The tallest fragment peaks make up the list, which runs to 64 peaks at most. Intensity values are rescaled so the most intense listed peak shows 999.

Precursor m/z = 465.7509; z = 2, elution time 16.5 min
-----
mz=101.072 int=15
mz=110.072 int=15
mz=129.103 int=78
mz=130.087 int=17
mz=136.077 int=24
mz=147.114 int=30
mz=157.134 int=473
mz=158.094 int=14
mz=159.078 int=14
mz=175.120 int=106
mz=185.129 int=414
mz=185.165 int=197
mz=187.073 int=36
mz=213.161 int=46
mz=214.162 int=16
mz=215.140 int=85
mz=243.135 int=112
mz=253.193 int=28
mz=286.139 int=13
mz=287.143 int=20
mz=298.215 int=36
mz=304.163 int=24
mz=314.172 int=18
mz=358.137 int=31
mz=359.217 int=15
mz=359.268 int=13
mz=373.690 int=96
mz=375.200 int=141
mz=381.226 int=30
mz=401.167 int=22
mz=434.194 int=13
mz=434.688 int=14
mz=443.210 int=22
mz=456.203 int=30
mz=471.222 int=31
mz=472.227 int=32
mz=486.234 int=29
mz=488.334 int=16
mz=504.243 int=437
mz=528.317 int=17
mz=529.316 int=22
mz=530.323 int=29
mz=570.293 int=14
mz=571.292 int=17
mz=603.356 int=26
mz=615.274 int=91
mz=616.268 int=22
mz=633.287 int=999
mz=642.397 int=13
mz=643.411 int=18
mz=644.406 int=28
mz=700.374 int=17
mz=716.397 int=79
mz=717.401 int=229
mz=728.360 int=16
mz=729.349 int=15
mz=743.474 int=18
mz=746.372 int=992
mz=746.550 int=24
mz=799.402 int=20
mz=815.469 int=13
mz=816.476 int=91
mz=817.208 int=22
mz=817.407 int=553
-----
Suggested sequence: LAIEEAER - 99%
Chemical formula: C39H67N11O15
Calculated monoisotopic mass: 929.4818 Da
Mass error: +5.8 ppm
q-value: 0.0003
Protein match: Chaperone protein ClpB (clpB, A0A4P6HKD8)
Position in protein: 489-496
Residues the ladder does not order: none
Peak identities: y5 at 633.287 | y6 at 746.372 | y7 at 817.407 | a2 at 157.134 | y4 at 504.243 | b2 at 185.129 | y3 at 375.200 | IE internal at 243.135 | y1 at 175.120 | y6^2+ at 373.690 | y5-H2O at 615.274 | IE-CO internal at 215.140 | b3 at 298.215 | y4-H2O at 486.234 | y2 at 304.163 | y7-H2O at 799.402 | AIE internal at 314.172 | y6-H2O at 728.360 | y6-NH3 at 729.349 | y1-NH3 at 158.094

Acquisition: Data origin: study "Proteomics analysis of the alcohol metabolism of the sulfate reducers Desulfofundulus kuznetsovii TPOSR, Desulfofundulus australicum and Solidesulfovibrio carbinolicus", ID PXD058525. Sample conditions: material: cells; genotype: wild type; treatment: electron donor: methanol; dose: 20 mM; medium: sulfate basal medium with cobalt and vitamin B12; time: mid-exponential phase. The protease here was trypsin. Spectra from Orbitrap Exploris 480, fragmentation method HCD.